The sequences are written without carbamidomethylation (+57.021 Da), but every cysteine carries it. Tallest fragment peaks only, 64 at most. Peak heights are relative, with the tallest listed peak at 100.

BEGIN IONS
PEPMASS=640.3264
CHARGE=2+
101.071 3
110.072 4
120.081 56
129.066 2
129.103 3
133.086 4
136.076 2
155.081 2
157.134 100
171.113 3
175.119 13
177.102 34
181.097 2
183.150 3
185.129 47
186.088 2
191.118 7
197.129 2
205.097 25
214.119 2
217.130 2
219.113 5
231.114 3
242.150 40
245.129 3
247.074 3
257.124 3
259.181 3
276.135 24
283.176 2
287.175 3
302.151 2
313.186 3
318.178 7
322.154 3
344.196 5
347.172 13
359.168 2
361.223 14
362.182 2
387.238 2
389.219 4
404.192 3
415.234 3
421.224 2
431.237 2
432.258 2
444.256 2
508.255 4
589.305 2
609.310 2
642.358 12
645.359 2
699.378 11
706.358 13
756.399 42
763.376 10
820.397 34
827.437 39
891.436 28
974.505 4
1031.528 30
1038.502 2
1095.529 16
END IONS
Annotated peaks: int AG-CO 101.07, imm(F) 120.08, int AG 129.07, int GP 155.08, a2 157.13, int IG 171.11, y1 175.12, int GF-CO 177.10, b2 185.13, int AGG 186.09, int FA-CO 191.12, int GF 205.10, int FA 219.11, b3 242.15, int GFA 276.14, y2 322.15, a4 361.22, b4 389.22, y3-NH3 404.19, y3 421.22, y4-CH4SO 444.26, y4 508.26, y5 609.31, y6-CH4SO 642.36, y7-CH4SO 699.38, y6 706.36, y8-CH4SO 756.40, y7 763.38, y8 820.40, y9-CH4SO 827.44, y9 891.44, y10-CH4SO 974.51, y11-CH4SO 1031.53, y10 1038.50, y11 1095.53
Proposed peptide: AIGFAGGPTSVM(ox)R (99%)
Modified residues: oxidation on M12
Formula: C55H90N16O17S
Monoisotopic mass: 1278.6391 Da
Bond coverage: 11 of 12
Organism: Cupriavidus necator

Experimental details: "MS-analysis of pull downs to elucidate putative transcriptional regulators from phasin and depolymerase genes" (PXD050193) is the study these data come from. Sample organism: Cupriavidus necator H16. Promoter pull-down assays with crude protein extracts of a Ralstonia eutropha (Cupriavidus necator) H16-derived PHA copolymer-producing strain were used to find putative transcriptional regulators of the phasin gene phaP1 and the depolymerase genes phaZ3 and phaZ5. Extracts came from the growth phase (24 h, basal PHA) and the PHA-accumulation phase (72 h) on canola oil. Conditions of this sample: strain: Re2058/pCB113 (derived from H16); material: promoter pull-down eluate from crude protein extract; medium: mineral salts medium with canola oil and urea; treatment: promoter DNA pull-down. The digest was prepared with trypsin. Instrument used: Q Exactive HF. Fragment peaks have been charge-reduced to 1+ wherever their charge could be determined.